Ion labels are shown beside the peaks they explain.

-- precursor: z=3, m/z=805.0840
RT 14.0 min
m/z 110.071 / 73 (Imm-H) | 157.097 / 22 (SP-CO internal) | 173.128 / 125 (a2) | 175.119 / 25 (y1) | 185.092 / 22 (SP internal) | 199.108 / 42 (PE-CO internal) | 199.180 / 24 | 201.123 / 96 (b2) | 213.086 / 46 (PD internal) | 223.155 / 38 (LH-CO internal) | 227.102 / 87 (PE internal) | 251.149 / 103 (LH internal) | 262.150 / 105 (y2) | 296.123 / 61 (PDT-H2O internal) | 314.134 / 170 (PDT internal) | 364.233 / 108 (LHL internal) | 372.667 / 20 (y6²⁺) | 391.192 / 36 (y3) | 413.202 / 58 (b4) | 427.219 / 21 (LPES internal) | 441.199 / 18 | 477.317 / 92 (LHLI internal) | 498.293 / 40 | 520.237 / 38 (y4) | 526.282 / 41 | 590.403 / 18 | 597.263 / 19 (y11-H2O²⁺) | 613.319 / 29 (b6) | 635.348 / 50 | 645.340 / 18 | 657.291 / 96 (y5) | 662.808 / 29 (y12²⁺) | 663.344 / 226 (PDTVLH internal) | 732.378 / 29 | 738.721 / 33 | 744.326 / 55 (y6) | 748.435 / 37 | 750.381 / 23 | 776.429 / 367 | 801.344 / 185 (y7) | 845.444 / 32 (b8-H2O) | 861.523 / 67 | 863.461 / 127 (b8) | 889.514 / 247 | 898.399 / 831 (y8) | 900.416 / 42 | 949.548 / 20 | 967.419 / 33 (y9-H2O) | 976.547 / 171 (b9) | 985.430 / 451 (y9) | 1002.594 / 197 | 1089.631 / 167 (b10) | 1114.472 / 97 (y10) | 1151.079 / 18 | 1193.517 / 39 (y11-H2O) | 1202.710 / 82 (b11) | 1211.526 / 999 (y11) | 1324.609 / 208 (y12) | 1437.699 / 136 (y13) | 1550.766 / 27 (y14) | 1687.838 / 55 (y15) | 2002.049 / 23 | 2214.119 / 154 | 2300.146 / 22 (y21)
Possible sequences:
#1 ISPDTVLHLILPESPGSHEESR 99%
PTMs: none
Monoisotopic mass: 2412.2285 Da
Precursor mass error: +0.7 ppm
Share of listed intensity explained: 79%
Backbone bonds with an ion: 19 of 21
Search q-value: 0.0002
Precursor neutral mass: 2412.230 Da
Order taken from the database: P3-D4, T5-V6

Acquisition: Experimental condition: material: cells. Peptides were produced with trypsin as the protease. Acquisition instrument: Orbitrap Fusion Lumos.